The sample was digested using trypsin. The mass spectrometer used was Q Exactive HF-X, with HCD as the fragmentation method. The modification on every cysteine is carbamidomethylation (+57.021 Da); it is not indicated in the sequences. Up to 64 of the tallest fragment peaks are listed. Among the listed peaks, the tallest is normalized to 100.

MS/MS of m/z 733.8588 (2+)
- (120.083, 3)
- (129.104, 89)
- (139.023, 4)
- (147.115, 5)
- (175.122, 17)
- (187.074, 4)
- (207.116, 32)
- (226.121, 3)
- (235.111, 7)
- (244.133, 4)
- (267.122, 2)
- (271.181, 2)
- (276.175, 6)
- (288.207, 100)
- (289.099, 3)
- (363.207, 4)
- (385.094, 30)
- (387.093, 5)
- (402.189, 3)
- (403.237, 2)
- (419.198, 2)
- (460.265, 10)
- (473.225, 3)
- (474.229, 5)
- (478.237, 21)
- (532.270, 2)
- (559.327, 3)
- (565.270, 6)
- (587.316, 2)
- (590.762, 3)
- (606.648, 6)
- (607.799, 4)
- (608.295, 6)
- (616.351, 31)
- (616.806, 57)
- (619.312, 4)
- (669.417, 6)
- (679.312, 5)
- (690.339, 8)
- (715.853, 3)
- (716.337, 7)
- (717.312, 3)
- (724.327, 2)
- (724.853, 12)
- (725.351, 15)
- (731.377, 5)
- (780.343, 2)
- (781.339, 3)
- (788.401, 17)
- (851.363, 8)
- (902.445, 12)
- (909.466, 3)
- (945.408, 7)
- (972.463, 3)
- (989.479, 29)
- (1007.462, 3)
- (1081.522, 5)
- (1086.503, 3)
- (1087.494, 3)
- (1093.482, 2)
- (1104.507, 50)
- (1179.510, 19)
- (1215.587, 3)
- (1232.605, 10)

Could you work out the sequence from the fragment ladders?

Neutral precursor mass: 1465.703 Da, from m/z 733.8588 at charge 2+.

y series, read from the C-terminus, beginning at water plus a proton (19.018):
y1 175.122: +156.104 = R
y2 288.207: +113.085 = L/I
y3 403.237: +115.030 = D
y 559.327: +156.090 = a gap that fits R, or G + V (order open)
y 616.351: +57.024 = G
y 731.377: +115.026 = D
y 788.401: +57.024 = G
y 902.445: +114.044 = N
y 989.479: +87.034 = S
y 1104.507: +115.028 = D
y 1232.605: +128.098 = K
Spacing between the final y ion and MH+: 234.11 = a gap that fits A + Y, or F + S, or H + P (order open)

b ladder as read from the N-terminus, with a proton (1.007) as the base:
b2 235.111: +234.104 = a gap that fits A + Y, or F + S, or H + P (order open)
b3 363.207: +128.096 = K
b4 478.237: +115.030 = D
b5 565.270: +87.033 = S
b6 679.312: +114.042 = N
b8 851.363: +172.051 = a gap that fits D + G (order open)
b 1007.462: +156.099 = a gap that fits R, or G + V (order open)
b 1179.510: +172.048 = a gap that fits D + G (order open)
MH+ - H2O - last b ion: 269.19 = a gap that fits L/I + R (order open)

b 1007.462 plus y 559.327 differs from the neutral mass plus two protons by 99.07 = V
b 1007.462 plus y 403.237 differs from the neutral mass plus two protons by 57.02 = G

These steps get as far as <234.104>KDSNGDGVGDLR, leaving the gaps open. Any L could be I.

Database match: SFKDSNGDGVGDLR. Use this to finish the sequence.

Gap 234.104 -> SF (234.100)
The peptide's calculated mass is 1465.680 Da.

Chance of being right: 0.99
Assigned peaks:
175.122 → y1
288.207 → y2
403.237 → y3
559.327 → y5
616.351 → y6
731.377 → y7
788.401 → y8
902.445 → y9
989.479 → y10
1104.507 → y11
1232.605 → y12
616.806 → y12^2
690.339 → y13^2
235.111 → b2
363.207 → b3
478.237 → b4
565.270 → b5
679.312 → b6
851.363 → b8
1007.462 → b10
1179.510 → b12
271.181 → y2-NH3
1086.503 → y11-H2O
1215.587 → y12-NH3
607.799 → y12-H2O^2
608.295 → y12-NH3^2
207.116 → a2
724.853 → p-H2O^2
725.351 → p-NH3^2
244.133 → int KD
276.175 → int FK
120.083 → imm. F